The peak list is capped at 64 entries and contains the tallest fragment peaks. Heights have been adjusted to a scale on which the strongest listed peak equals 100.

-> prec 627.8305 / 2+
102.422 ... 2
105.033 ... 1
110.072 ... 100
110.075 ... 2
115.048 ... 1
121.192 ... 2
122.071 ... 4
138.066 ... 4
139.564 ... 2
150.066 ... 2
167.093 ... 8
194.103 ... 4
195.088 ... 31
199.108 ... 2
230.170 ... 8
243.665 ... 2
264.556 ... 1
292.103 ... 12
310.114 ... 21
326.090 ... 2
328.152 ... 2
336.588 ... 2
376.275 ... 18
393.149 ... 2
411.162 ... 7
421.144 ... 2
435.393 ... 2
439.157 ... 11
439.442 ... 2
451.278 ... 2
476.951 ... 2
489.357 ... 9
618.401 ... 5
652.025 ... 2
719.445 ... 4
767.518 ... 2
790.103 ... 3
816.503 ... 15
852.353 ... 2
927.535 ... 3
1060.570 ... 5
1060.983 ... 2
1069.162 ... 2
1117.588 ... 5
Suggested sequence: HGDEPTELK[+229.1629] 99%
PTMs: a TMT 6/10/11-plex tag on K9 | Elemental formula: C51[13C]4H88N13[15N]O19 | Mass error: +0.8 ppm | Bond coverage: 8 of 8 | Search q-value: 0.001 | Protein: Myomesin-3 (MYOM3, G1SRL1) | Protein's organism: Oryctolagus cuniculus
Ion assignments: immonium H = 110.072, a2 = 167.093, b2 = 195.088, internal-PT = 199.108, tag ion = 230.170, b3-H2O = 292.103, b3 = 310.114, internal-EPT = 328.152, y1 = 376.275, a4 = 411.162, b4-H2O = 421.144, b4 = 439.157, y2 = 489.357, y3 = 618.401, y4 = 719.445, y5 = 816.503, y6-H2O = 927.535, y7 = 1060.570, y8 = 1117.588

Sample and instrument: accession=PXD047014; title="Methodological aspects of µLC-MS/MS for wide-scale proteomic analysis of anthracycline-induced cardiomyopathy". Sample species: Oryctolagus cuniculus. Recorded for this sample: strain: New Zealand White; material: left ventricular myocardium; tmt channels: daunorubicin-treated and saline control, 3 animals each. Enzyme: trypsin. MS instrument: Q Exactive | fragmentation: HCD.